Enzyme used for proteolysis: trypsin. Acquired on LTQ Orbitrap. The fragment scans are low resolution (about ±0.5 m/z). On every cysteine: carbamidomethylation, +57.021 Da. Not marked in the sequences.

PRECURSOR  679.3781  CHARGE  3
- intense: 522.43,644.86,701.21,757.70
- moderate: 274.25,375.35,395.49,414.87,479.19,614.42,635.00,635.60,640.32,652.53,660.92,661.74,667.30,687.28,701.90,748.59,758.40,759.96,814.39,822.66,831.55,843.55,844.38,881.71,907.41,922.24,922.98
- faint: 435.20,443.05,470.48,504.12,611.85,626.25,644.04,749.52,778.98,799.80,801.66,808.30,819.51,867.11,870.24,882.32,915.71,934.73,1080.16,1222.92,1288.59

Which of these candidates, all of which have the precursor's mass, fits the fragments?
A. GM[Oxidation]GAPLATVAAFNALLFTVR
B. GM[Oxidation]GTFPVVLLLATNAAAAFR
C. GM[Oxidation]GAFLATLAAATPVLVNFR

GM[Oxidation]GAPLATVAAFNALLFTVR, labeled A.

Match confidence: firm
Fragment ions:
274.25 y2
375.35 y3
479.19 b11^2
522.43 y4
611.85 y11^2
614.42 b7
635.60 y5
644.86 b14^2
652.53 y12-H2O^2
661.74 y12^2
701.21 b15^2
748.59 y6
749.52 y6+i
757.70 b16^2
801.66 y7-H2O
814.39 b9
819.51 y7
822.66 b17-H2O^2
831.55 b17^2
843.55 y16-H2O^2
882.32 b18^2
915.71 y8-H2O
1222.92 y11